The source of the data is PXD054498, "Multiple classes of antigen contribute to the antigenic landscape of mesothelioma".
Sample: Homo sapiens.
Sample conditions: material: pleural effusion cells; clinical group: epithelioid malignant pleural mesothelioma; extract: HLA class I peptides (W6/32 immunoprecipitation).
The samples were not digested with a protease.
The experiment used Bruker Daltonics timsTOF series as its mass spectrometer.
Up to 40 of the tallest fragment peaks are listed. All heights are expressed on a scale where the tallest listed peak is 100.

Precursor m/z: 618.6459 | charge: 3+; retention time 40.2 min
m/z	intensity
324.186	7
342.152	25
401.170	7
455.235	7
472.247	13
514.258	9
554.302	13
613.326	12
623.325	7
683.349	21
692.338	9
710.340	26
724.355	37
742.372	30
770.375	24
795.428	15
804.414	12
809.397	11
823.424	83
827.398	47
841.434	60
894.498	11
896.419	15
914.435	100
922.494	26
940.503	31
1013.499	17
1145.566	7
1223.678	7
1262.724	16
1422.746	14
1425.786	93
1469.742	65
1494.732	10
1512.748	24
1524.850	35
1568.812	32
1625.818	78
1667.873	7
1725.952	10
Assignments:
342.152 y2 +HW
455.235 y3 +L
554.302 y4 +V
683.349 y5 +E
770.375 y6 +S
827.398 y7 +G
914.435 y8 +S
1013.499 y9 +V
692.338 y12++ +RDV
1625.818 y14 +IE
742.372 b6
841.434 b7 +V
940.503 b8 +V
809.397 y7-H2O
896.419 y8-H2O
804.414 y14-H2O++
324.186 b3-H2O
724.355 b6-H2O
823.424 b7-H2O
922.494 b8-H2O
401.170 int. ERD
514.258 int. IERD
Sequence: EVIERDVVSGSEVLHW [99%]
Modified residues: none
Chemical formula: C82H128N22O27
Precursor error: -8.7 ppm
Matched intensity: 62%
Cleavages seen: 11 of 15
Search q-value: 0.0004
From protein: StAR-related lipid transfer protein 7, mitochondrial (STARD7, Q9NQZ5)
Measured neutral mass: 1852.916 Da
Order not shown by the fragments: E1-V2, I3-E4, R5-D6, H15-W16